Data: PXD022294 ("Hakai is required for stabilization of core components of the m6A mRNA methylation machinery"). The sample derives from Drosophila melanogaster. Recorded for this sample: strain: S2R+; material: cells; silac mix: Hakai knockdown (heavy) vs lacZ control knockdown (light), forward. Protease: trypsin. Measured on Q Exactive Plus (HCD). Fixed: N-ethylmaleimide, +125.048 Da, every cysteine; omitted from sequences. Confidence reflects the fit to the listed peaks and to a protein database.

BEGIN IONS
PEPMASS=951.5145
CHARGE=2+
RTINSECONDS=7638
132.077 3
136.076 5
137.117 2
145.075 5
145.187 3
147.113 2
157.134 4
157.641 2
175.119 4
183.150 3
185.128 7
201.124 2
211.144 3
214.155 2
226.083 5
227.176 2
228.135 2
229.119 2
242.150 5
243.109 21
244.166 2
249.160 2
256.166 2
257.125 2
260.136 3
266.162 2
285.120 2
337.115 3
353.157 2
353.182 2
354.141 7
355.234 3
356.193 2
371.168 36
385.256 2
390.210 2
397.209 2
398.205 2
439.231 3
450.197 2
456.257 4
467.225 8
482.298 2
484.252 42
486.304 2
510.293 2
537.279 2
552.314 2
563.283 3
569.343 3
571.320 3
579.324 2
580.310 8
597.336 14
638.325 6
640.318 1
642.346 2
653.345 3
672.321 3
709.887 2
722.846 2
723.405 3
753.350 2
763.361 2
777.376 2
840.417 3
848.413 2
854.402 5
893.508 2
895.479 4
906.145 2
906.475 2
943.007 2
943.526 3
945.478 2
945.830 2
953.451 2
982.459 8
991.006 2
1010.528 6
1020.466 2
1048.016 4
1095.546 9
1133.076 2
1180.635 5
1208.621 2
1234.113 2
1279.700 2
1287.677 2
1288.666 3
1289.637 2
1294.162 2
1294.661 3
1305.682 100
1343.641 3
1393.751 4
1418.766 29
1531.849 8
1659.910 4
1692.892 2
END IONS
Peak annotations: 175.12 = y1 | 183.15 = internal LP-CO | 211.14 = internal LP | 214.16 = internal QI-CO | 226.08 = b2-NH3 | 227.18 = internal IL | 242.15 = internal QI | 243.11 = b2 | 257.13 = internal QQ | 353.16 = b3-H2O | 354.14 = b3-NH3 | 355.23 = internal QIL | 371.17 = b3 | 390.21 = y3 | 456.26 = a4 | 467.23 = b4-NH3 | 484.25 = b4 | 537.28 = y4 | 569.34 = a5 | 579.32 = b5-H2O | 580.31 = b5-NH3 | 597.34 = b5 | 638.33 = y5 | 653.35 = y11++ | 709.89 = y12++ | 753.35 = y6 | 854.40 = y7 | 982.46 = y8 | 1095.55 = y9 | 1208.62 = y10 | 1287.68 = y11-H2O | 1288.67 = y11-NH3 | 1305.68 = y11 | 1418.77 = y12 | 1531.85 = y13 | 1659.91 = y14
Sequences that fit: {"NQQILPILQTDTFNTR": "almost certain, 99%"}
Formula: C83H136N24O27 | Monoisotopic mass: 1901.0007 Da | Precursor mass error: +7.2 ppm | Matched intensity: 69% | Source protein: Lipid scramblase CLPTM1L (Dmel\CG4332, Q9VYG3) | Taxon: Drosophila melanogaster | Observed mass: 1901.014 Da